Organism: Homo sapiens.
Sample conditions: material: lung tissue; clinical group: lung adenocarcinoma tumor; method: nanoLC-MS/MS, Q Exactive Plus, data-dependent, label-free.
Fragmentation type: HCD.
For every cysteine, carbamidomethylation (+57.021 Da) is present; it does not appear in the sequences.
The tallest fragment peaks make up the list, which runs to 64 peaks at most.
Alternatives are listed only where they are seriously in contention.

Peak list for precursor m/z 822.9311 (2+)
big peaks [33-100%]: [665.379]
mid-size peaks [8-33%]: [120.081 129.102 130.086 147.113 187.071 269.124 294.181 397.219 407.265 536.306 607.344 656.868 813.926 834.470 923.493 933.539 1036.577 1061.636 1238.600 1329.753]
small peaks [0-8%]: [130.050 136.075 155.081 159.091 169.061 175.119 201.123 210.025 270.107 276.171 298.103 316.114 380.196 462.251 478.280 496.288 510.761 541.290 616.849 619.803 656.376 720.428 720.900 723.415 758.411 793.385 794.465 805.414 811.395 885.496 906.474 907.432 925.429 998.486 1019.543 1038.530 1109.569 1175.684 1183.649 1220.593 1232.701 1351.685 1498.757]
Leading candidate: EGEPGNKVNLAELFK, 99%
Modified residues: none
Bond coverage: 14 of 14
From protein: Peroxiredoxin-5, mitochondrial (PRDX5, P30044)
Protein positions: 69-83
Species: Homo sapiens
Marked peaks:
mz,ion
147.113,y1
294.181,y2
407.265,y3
536.306,y4
607.344,y5
720.428,y6
834.470,y7
933.539,y8
1061.636,y9
1175.684,y10
1232.701,y11
616.849,y11^2
1329.753,y12
665.379,y12^2
758.411,y14^2
187.071,b2
316.114,b3
811.395,b8
925.429,b9
1238.600,b12
619.803,b12^2
1351.685,b13
1498.757,b14
129.102,y1-H2O
130.086,y1-NH3
276.171,y2-H2O
656.376,y12-H2O^2
656.868,y12-NH3^2
720.900,y13-H2O^2
169.061,b2-H2O
298.103,b3-H2O
793.385,b8-H2O
907.432,b9-H2O
510.761,b10-H2O^2
1220.593,b12-H2O
813.926,precursor-H2O^2
155.081,int(PG)
269.124,int(PGN)
397.219,int(PGNK)
496.288,int(PGNKV)
120.081,imm F